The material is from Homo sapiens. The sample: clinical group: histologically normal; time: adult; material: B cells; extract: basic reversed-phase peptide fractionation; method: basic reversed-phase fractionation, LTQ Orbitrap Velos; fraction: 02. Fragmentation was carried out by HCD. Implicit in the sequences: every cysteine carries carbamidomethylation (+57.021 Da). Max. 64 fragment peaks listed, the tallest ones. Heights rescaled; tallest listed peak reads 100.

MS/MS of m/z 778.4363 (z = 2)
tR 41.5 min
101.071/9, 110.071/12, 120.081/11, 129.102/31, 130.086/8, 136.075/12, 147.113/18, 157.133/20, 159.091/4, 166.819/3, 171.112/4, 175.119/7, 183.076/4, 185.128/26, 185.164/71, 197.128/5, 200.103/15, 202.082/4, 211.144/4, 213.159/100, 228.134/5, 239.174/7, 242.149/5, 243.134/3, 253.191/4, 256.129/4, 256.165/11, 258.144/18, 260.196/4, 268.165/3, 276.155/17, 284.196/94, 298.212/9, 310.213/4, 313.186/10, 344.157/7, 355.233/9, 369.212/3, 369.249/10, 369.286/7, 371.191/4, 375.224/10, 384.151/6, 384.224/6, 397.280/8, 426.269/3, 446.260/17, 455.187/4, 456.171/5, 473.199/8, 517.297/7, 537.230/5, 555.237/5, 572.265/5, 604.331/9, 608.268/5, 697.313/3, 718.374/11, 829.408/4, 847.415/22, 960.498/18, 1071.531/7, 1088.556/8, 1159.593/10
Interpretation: VLALAQIENSAAVEK
Confidence in the match: 99%
Competing matches: none in contention
Modified residues: none
Chemical formula: C68H118N18O23
Calculated monoisotopic mass: 1554.8617 Da
Mass error: -2.4 ppm
Matched intensity: 81%
Bond coverage: 13 of 14
Protein match: Guanylate-binding protein 2 (GBP2, P32456)
Residues: 314-328
Protein's organism: Homo sapiens
Measured neutral mass: 1554.858 Da
Annotated peaks: immonium Q (101.071), y(1)-H2O (129.102), y(1)-NH3 (130.086), y(1) (147.113), internal LA-CO (157.133), internal AV (171.112), internal LA (185.128), a(2) (185.164), internal AQ (200.103), internal NS (202.082), b(2) (213.159), internal QI (242.149), internal IE (243.134), internal ALA (256.165), y(2)-H2O (258.144), y(2) (276.155), b(3) (284.196), internal LAL (298.212), internal LAQ (313.186), internal NSAA (344.157), internal LALA (369.249), a(4) (369.286), internal QIE (371.191), y(3) (375.224), internal ALAQ (384.224), b(4) (397.280), internal LAQI (426.269), y(4) (446.260), y(5) (517.297), y(6) (604.331), y(7) (718.374), y(8)-H2O (829.408), y(8) (847.415), y(9) (960.498), y(10)-NH3 (1071.531), y(10) (1088.556), y(11) (1159.593)